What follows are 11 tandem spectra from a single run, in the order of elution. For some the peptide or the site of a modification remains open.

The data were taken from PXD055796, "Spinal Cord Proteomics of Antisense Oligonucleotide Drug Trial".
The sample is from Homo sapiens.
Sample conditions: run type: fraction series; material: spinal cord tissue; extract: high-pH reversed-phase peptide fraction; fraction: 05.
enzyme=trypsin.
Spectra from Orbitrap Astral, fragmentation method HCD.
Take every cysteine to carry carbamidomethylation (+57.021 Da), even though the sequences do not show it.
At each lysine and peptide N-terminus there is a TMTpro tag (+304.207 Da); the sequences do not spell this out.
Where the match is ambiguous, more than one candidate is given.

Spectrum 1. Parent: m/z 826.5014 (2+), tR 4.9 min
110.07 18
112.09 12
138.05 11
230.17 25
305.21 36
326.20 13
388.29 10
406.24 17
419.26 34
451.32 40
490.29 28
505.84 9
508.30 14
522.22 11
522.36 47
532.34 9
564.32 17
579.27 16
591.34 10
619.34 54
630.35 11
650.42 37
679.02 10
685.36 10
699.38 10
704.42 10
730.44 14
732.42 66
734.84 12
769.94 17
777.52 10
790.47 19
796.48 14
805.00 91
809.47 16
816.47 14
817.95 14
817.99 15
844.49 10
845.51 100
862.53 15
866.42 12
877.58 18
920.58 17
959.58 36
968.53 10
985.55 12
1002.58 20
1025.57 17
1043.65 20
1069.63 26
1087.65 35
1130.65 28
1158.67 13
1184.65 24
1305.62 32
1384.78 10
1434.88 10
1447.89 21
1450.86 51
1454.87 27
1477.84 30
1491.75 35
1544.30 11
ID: NAELLR(cit)QAK [probable, 90%]
Calculated monoisotopic mass: 1650.9914 Da
Intensity explained: 40%
Assigned peaks: y1 451.32 | y2 522.36 | y3 650.42 | y5 920.58 | b1 419.26 | b2 490.29 | b3 619.34 | b4 732.42 | b5 845.51 | b6 1002.58 | b7 1130.65 | y4-NH3 790.47 | b6-NH3 985.55 | b8-NH3 1184.65 | a3 591.34 | p-NH3++ 817.99 | tag ion 305.21

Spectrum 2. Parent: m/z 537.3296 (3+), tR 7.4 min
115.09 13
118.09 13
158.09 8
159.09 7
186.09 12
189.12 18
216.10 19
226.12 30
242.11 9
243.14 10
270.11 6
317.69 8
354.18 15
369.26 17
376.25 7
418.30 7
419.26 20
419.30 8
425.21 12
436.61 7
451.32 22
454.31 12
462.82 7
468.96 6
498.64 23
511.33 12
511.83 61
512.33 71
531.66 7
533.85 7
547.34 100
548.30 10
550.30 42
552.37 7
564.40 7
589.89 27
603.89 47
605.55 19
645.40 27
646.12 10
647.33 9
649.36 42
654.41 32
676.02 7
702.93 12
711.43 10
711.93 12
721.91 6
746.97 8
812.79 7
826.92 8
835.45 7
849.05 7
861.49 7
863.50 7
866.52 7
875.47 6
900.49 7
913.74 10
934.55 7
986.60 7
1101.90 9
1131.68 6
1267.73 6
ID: KVADALTNAV [secure, 99%]
Calculated monoisotopic mass: 1608.9696 Da
Intensity explained: 41%
Assigned peaks: y1 118.09 | y2 189.12 | b1++ 369.26 | b3++ 454.31 | b4++ 511.83 | b5++ 547.34 | b6++ 603.89 | b7++ 654.41 | b8++ 711.43 | b7-H2O++ 645.40 | b4++ 13C 512.33 | b8++ 13C 711.93

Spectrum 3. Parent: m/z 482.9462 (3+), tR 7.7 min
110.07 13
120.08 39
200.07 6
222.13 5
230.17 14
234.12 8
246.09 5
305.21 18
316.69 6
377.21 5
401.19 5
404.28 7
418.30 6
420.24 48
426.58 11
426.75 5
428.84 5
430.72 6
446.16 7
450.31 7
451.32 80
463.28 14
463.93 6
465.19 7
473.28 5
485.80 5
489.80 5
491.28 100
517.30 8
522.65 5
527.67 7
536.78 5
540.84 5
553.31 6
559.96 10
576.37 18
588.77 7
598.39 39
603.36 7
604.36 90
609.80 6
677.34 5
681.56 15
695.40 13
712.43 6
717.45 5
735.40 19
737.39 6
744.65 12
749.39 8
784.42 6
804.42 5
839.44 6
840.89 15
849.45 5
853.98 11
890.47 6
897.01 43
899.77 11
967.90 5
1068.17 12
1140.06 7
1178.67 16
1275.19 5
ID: DAIMNFK [secure, 99%]
Calculated monoisotopic mass: 1445.8198 Da
Intensity explained: 55%
Assigned peaks: y1 451.32 | y2 598.39 | y3 712.43 | b1 420.24 | b2 491.28 | b3 604.36 | b4 735.40 | b5 849.45 | y3-NH3 695.40 | a2 463.28 | a3 576.37 | internal MN 246.09 | imm(F) 120.08 | tag ion 305.21

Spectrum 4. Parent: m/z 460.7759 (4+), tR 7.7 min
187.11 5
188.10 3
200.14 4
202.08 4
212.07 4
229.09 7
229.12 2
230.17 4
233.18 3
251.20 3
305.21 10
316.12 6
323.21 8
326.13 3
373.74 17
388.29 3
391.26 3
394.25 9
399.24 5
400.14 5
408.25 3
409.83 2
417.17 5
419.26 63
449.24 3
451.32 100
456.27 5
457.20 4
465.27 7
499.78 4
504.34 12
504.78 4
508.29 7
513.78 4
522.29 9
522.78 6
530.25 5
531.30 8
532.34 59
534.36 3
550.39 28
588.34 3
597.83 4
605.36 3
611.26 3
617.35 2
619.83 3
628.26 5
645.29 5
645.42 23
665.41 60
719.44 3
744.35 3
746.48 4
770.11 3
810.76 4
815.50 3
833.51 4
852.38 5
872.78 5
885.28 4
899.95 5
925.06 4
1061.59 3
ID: NILTSNNIDVK isolated at M+1 [secure, 99%]
Calculated monoisotopic mass: 1838.0759 Da
Intensity explained: 68%
Assigned peaks: y1 451.32 | y2 550.39 | y3 665.41 | y8++ 597.83 | b1 419.26 | b2 532.34 | b3 645.42 | b4 746.48 | b5 833.51 | b7 1061.59 | b5-H2O 815.50 | a1 391.26 | a2 504.34 | p-NH3++++ 456.27 | internal SN 202.08 | internal NN 229.09 | internal ID 229.12 | internal SNN 316.12 | internal TSNN 417.17 | internal NNID 457.20 | tag ion 305.21

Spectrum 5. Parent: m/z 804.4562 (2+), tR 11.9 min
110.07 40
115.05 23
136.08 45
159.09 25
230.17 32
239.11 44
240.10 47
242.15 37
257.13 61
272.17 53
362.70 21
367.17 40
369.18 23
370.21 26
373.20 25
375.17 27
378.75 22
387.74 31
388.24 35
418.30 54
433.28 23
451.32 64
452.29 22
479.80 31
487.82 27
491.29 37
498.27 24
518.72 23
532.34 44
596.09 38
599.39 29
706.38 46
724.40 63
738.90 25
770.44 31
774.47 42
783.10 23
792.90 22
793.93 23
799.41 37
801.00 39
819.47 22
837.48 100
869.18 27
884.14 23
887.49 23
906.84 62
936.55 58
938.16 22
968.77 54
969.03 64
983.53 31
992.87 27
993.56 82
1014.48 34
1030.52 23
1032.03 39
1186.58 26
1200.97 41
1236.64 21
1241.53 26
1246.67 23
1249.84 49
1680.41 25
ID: FANSLVGVQQQL [favoured, 80%]
Assigned peaks: b1 452.29 | b4 724.40 | b5 837.48 | b6 936.55 | b7 993.56 | y2-H2O 242.15 | y4-H2O 498.27 | b4-H2O 706.38 | b5-H2O 819.47

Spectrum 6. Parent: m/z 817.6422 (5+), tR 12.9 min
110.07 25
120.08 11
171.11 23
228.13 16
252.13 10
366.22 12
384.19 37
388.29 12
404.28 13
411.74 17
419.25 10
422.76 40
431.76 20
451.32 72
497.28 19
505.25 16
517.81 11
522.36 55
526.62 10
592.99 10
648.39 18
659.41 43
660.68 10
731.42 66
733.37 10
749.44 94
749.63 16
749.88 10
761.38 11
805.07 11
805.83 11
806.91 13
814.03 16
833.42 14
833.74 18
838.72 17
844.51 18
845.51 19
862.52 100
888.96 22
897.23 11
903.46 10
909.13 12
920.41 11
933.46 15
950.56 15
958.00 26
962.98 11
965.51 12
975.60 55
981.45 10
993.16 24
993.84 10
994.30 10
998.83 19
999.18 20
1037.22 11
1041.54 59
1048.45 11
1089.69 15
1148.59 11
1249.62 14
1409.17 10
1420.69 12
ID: TLETLLLPTANISDVDPAHAQHYQDVLYHAK isolated at M+2 [secure, 98%]
Calculated monoisotopic mass: 4081.1770 Da
Intensity explained: 60%
Assigned peaks: y1 451.32 | y2 522.36 | y3 659.41 | y4++ 411.74 | y6++ 517.81 | y10+++ 526.62 | y12++ 888.96 | y12+++ 592.99 | y15++ 1041.54 | y17++ 1148.59 | y19++ 1249.62 | y19+++ 833.42 | y21+++ 909.13 | y24+++ 998.83 | b3 648.39 | b4 749.44 | b5 862.52 | b6 975.60 | b4-H2O 731.42 | b5-H2O 844.51 | internal NI 228.13 | internal PTAN 384.19 | internal PAHAQ 505.25 | imm(H) 110.07 | b5-H2O 13C 845.51

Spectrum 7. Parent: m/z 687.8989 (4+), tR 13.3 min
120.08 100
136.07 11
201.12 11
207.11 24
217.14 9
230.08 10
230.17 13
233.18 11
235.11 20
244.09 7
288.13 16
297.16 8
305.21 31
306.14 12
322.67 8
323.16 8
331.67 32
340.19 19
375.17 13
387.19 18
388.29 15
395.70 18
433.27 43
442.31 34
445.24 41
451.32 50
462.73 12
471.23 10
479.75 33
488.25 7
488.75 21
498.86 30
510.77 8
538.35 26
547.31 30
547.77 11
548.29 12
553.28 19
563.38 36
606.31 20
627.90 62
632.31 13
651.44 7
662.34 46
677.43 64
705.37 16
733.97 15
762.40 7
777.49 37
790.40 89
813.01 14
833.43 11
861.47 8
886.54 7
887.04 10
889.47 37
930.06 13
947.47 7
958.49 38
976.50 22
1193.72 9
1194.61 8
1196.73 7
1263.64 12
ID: QNDQVSFASLVEELKK isolated at M+1 [secure, 99%]
Calculated monoisotopic mass: 2746.5687 Da
Intensity explained: 67%
Assigned peaks: y1 451.32 | y2++ 442.31 | y3++ 498.86 | y4++ 563.38 | y5++ 627.90 | y6++ 677.43 | y7++ 733.97 | y8++ 777.49 | y9++ 813.01 | y10++ 886.54 | y11++ 930.06 | b1 433.27 | b2 547.31 | b3 662.34 | b4 790.40 | b5 889.47 | b6 976.50 | b8 1194.61 | b6-H2O 958.49 | b9-H2O 1263.64 | a4 762.40 | a5 861.47 | internal SL 201.12 | internal SF-CO 207.11 | internal ND 230.08 | internal SF 235.11 | internal DQ 244.09 | internal SFA-H2O 288.13 | internal SFA 306.14 | imm(F) 120.08 | tag ion 305.21 | y10++ 13C 887.04

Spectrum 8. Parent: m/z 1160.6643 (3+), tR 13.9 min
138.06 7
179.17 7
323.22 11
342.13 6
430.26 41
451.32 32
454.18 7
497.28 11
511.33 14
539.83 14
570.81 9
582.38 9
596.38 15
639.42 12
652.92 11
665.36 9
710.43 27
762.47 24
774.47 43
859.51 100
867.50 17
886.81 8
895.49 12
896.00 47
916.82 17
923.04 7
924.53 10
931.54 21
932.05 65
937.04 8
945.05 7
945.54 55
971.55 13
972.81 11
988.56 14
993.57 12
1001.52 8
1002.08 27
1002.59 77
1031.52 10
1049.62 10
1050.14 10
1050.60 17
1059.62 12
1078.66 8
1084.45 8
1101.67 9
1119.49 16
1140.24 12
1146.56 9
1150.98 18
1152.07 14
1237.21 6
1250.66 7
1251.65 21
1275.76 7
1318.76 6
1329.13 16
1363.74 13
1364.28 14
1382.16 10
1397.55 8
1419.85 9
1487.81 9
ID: KFHGILDQGEGVLIIFDEPPVDK isolated at M+1 [secure, 99%]
Calculated monoisotopic mass: 3477.9693 Da
Intensity explained: 59%
Assigned peaks: y1 451.32 | y4 762.47 | y5 859.51 | y5++ 430.26 | y6 988.56 | y8 1250.66 | y9 1363.74 | b3++ 511.33 | b4 1078.66 | b4++ 539.83 | b5++ 596.38 | b6++ 652.92 | b7 1419.85 | b7++ 710.43 | b8++ 774.47 | b10++ 867.50 | b11++ 896.00 | b12++ 945.54 | b13++ 1002.08 | y6-NH3 971.55 | b12-NH3++ 937.04 | b13-NH3++ 993.57 | b14-H2O++ 1049.62 | b17-H2O++ 1237.21 | b13++ 13C 1002.59 | y8 13C 1251.65

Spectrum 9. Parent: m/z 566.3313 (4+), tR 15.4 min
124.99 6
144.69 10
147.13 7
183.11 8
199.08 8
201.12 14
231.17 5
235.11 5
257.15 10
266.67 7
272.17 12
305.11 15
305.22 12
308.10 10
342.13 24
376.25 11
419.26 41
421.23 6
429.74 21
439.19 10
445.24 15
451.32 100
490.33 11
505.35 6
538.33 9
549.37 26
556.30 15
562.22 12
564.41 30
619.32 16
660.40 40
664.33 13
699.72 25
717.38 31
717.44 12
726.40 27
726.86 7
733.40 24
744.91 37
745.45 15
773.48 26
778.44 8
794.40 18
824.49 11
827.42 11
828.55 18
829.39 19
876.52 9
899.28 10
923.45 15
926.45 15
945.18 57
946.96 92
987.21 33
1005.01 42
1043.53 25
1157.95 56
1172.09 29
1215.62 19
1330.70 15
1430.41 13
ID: NLQIPPEDLIEMLK isolated at M+1 [favoured, 80%]
Assigned peaks: y1 451.32 | y2 564.41 | y4 824.49 | y10++ 744.91 | b1 419.26 | b3 660.40 | b4 773.48 | internal PED 342.13 | internal PPED 439.19

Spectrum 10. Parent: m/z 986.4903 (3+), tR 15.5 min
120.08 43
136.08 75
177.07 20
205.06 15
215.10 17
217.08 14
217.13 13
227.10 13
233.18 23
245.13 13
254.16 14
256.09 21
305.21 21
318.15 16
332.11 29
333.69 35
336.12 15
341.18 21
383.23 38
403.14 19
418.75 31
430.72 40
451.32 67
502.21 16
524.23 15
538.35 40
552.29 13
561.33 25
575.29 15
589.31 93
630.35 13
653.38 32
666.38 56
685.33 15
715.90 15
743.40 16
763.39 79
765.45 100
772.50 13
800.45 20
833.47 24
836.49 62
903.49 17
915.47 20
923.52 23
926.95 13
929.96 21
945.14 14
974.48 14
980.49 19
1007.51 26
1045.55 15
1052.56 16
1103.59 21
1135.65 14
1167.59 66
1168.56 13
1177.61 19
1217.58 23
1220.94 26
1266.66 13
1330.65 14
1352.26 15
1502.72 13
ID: AGQSDPFLGMIM(ox)GLGGGMDFDSK isolated at M+2 [uncertain, 50%]; else AGQSDPFLGM(ox)IMGLGGGMDFDSK isolated at M+2 [uncertain, 45%]
These differ only in where the modification sits.
Assigned peaks for the leading candidate: y1 451.32 | y2 538.35 | y3 653.38 | y4 800.45 | y5 915.47 | y9 1217.58 | y10 1330.65 | b3 561.33 | b5 763.39 | b7 1007.51 | b9 1177.61 | y11-H2O++ 685.33 | b4-H2O 630.35 | b8-NH3 1103.59 | internal IM(ox)G 318.15 | imm(F) 120.08 | tag ion 305.21

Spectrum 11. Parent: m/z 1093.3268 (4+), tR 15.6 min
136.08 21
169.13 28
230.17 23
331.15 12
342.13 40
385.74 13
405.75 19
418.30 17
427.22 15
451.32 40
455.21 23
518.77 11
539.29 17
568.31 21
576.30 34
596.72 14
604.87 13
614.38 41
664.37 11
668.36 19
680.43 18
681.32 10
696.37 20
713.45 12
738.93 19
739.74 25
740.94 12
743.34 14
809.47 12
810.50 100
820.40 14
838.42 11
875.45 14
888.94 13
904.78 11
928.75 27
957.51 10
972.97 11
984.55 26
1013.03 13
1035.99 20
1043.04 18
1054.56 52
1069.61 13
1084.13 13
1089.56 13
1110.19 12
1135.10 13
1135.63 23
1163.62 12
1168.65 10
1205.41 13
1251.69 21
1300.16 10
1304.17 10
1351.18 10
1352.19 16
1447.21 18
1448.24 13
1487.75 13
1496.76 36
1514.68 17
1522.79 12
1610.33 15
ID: LVYVCDPVLGDKWDGEGSMYVPEDLLPVYK isolated at M+1 [probable, 90%]
Calculated monoisotopic mass: 4368.2884 Da
Intensity explained: 43%
Assigned peaks: y1 451.32 | y2 614.38 | y3 713.45 | y4 810.50 | y4++ 405.75 | y10++ 738.93 | b1 418.30 | b3 680.43 | b6 1054.56 | b12++ 984.55 | b14++ 1135.10 | b15++ 1163.62 | b18++ 1300.16 | b20++ 1447.21 | b21++ 1496.76 | b21-H2O++ 1487.75 | internal PED 342.13 | internal PEDL 455.21 | imm(Y) 136.08